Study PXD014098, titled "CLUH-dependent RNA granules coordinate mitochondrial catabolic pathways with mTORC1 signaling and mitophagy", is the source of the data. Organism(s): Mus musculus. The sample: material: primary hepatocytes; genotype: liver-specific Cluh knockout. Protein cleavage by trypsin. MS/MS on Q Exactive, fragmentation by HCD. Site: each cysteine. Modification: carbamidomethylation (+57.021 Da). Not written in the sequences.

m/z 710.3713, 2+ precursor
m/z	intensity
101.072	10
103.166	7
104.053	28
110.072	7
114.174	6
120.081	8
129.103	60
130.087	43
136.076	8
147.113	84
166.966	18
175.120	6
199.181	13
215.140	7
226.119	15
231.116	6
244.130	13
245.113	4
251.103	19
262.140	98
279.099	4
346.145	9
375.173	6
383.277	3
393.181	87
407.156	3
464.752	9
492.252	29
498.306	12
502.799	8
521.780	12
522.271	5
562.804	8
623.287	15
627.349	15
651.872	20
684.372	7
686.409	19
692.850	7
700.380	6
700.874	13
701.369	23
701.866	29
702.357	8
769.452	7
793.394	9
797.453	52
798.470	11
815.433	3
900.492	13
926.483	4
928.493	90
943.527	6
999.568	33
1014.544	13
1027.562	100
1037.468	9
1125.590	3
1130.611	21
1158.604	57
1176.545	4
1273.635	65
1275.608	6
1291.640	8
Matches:
* LIRDEGLMVMDK, 99%
Molecular formula: C60H106N16O19S2; Calculated mass: 1418.7262 Da; Error: +1.3 ppm; Cleavages seen: 9 of 11; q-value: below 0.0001; Protein: Aspartyl/asparaginyl beta-hydroxylase (Asph, Q8BSY0); Protein positions: 579-590; Order not fixed by the main ion series: L1-R3
Fragment matches:
101.072	10	unassigned
103.166	7	unassigned
104.053	28	imm M
110.072	7	unassigned
114.174	6	unassigned
120.081	8	unassigned
129.103	60	y1-H2O
130.087	43	y1-NH3
136.076	8	unassigned
147.113	84	y1
166.966	18	unassigned
175.120	6	unassigned
199.181	13	a2
215.140	7	unassigned
226.119	15	unassigned
231.116	6	internal MV
244.130	13	y2-H2O
245.113	4	y2-NH3
251.103	19	unassigned
262.140	98	y2
279.099	4	unassigned
346.145	9	internal VMD
375.173	6	y3-H2O
383.277	3	b3
393.181	87	y3
407.156	3	unassigned
464.752	9	b8^2
492.252	29	y4
498.306	12	b4
502.799	8	unassigned
521.780	12	unassigned
522.271	5	unassigned
562.804	8	unassigned
623.287	15	y5
627.349	15	b5
651.872	20	unassigned
684.372	7	b6
686.409	19	unassigned
692.850	7	unassigned
700.380	6	unassigned
700.874	13	unassigned
701.369	23	prec-H2O^2
701.866	29	prec-NH3^2
702.357	8	unassigned
769.452	7	unassigned
793.394	9	y7
797.453	52	b7
798.470	11	unassigned
815.433	3	unassigned
900.492	13	unassigned
926.483	4	unassigned
928.493	90	b8
943.527	6	unassigned
999.568	33	a9
1014.544	13	unassigned
1027.562	100	b9
1037.468	9	y9
1125.590	3	unassigned
1130.611	21	a10
1158.604	57	b10
1176.545	4	y10-NH3
1273.635	65	b11
1275.608	6	unassigned
1291.640	8	unassigned